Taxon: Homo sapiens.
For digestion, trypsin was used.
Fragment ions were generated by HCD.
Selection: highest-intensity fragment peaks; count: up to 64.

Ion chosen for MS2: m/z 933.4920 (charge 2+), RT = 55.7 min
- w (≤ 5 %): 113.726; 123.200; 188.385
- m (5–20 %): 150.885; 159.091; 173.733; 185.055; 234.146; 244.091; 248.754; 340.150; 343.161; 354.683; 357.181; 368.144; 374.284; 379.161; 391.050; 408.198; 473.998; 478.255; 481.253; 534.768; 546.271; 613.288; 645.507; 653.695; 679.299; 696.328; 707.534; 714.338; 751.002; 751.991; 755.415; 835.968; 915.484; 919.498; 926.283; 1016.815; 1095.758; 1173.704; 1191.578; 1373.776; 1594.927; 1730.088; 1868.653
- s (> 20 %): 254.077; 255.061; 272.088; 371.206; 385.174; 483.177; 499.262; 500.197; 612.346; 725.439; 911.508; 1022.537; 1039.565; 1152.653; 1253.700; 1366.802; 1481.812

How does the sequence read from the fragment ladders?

The neutral mass is 1864.969 Da for the 2+ precursor at m/z 933.4920.

y ladder (C-terminus first), start = water + proton (19.018):
y2 234.146: +215.128 = a gap (could be K + S, in either order)
y3 371.206: +137.060 = H
y4 499.262: +128.056 = Q
y5 612.346: +113.084 = L/I
y6 725.439: +113.093 = L/I
y7 911.508: +186.069 = W
y8 1039.565: +128.057 = Q
y9 1152.653: +113.088 = L/I
y10 1253.700: +101.047 = T
y11 1366.802: +113.102 = L/I
y12 1481.812: +115.010 = D
Between the last y ion and the whole peptide (MH+): 384.16 = an open gap

Here is the b series, read from the N-terminus and starting from a proton (1.007):
b(n) 272.088: +271.081 = an open gap
b(n) 385.174: +113.086 = L/I
b(n) 500.197: +115.023 = D
b(n) 613.288: +113.091 = L/I
b(n) 714.338: +101.050 = T

Result: [271.081 Da]LDLTLQWLLQH[215.128 Da], incomplete where a mass is shown. Any L could be I.

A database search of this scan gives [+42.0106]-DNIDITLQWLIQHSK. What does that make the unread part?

Gap 271.081 -> [+42.0106]-DN (271.080)
Gap 215.128 -> SK (215.127)
Whole peptide: calculated 1864.968 Da, measured 1864.969.

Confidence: 99%
Interpreted peaks: imm W 159.091, y2 234.146, a2 244.091, b2-H2O 254.077, b2-NH3 255.061, b2 272.088, int(NID) 343.161, a3 357.181, b3-NH3 368.144, y3 371.206, b3 385.174, y4-H2O 481.253, b4-NH3 483.177, y4 499.262, b4 500.197, y5 612.346, b5 613.288, b6-H2O 696.328, b6 714.338, y6 725.439, y7 911.508, y8-NH3 1022.537, y8 1039.565, y9 1152.653, y10 1253.700, y11 1366.802, y12 1481.812